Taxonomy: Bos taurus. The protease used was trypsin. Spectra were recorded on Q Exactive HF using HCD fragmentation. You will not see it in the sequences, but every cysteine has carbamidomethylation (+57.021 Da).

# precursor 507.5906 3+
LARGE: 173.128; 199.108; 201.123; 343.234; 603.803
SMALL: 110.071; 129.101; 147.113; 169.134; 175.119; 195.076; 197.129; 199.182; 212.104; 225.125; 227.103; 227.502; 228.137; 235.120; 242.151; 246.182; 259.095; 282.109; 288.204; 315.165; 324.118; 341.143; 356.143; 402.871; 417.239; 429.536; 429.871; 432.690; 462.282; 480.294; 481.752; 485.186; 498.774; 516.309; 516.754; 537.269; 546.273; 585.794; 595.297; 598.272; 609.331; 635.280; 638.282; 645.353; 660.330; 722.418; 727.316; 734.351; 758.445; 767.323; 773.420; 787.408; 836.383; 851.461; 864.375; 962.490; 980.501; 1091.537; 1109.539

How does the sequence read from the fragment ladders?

Precursor record: m/z 507.5906 | charge 3+ | neutral mass 1519.750 Da.

Here is the y series, read from the C-terminus and starting from water plus a proton (19.018):
y1 147.113: +128.095 = K
y2 246.182: +99.069 = V
y3 343.234: +97.052 = P
y4 480.294: +137.060 = H
y5 609.331: +129.037 = E
y6 722.418: +113.087 = L/I
y7 851.461: +129.043 = E
y8 980.501: +129.040 = E
y9 1109.539: +129.038 = E
MH+ - last y ion: 411.22 = a gap (residues unknown)

b ladder from the N-terminus, baseline proton = 1.007:
b2 201.123: +200.116 = a gap that could be L/I + S, or T + V
b3 315.165: +114.042 = N

The complement of y 1109.539 lies 97.06 from b 315.165: P

Sequence with mass gaps: <200.116>NPEEELEHPVK. Leu and Ile weigh the same, so both are written L.

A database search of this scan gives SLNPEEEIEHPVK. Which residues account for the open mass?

- SL: calculated 200.116, observed 200.116
The peptide's calculated mass is 1519.752 Da.

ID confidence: 99%
Annotation: imm H = 110.071, y1-H2O = 129.101, y1 = 147.113, internal-PV-CO = 169.134, a2 = 173.128, internal-PV = 197.129, internal-PE-CO = 199.108, b2 = 201.123, internal-NP = 212.104, internal-PE = 227.103, internal-HP = 235.120, y2 = 246.182, b3 = 315.165, internal-NPE = 341.143, y3 = 343.234, internal-PEE = 356.143, y10³⁺ = 402.871, y4-H2O = 462.282, y4 = 480.294, y8-H2O²⁺ = 481.752, internal-PEEE = 485.186, y9-H2O²⁺ = 546.273, internal-PEEEI = 598.272, y10²⁺ = 603.803, y5 = 609.331, y6 = 722.418, internal-PEEEIE = 727.316, y7 = 851.461, y8-H2O = 962.490, y8 = 980.501, y9-H2O = 1091.537, y9 = 1109.539